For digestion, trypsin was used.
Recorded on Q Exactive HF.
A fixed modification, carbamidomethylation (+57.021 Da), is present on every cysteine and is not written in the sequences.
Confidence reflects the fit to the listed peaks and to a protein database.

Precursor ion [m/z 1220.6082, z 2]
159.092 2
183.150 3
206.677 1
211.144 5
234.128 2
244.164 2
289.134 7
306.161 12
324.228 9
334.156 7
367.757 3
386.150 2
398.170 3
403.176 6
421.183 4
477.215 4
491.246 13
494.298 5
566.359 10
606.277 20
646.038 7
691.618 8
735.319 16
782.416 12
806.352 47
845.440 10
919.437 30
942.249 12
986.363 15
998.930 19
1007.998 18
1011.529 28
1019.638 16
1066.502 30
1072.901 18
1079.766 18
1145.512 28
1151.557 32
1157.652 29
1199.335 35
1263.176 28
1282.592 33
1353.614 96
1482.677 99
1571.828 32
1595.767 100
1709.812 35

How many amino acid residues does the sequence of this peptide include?
Length: 21 residues.

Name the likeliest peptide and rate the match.
* WFSTPLLLEASEFLAEDSQEK: very high, 99%

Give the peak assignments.
m/z 1595.77: y14
m/z 1482.68: y13
m/z 1353.61: y12
m/z 806.35: y7
m/z 1282.59: y11
m/z 919.44: y8
m/z 1066.50: y9
m/z 606.28: y5
m/z 735.32: y6
m/z 491.25: y4
m/z 306.16: a2
m/z 566.36: internal PLLLE
m/z 845.44: b7
m/z 324.23: internal PLL
m/z 334.16: b2
m/z 403.18: b3-H2O
m/z 211.14: internal PL
m/z 421.18: b3
m/z 183.15: internal PL-CO
m/z 159.09: immonium W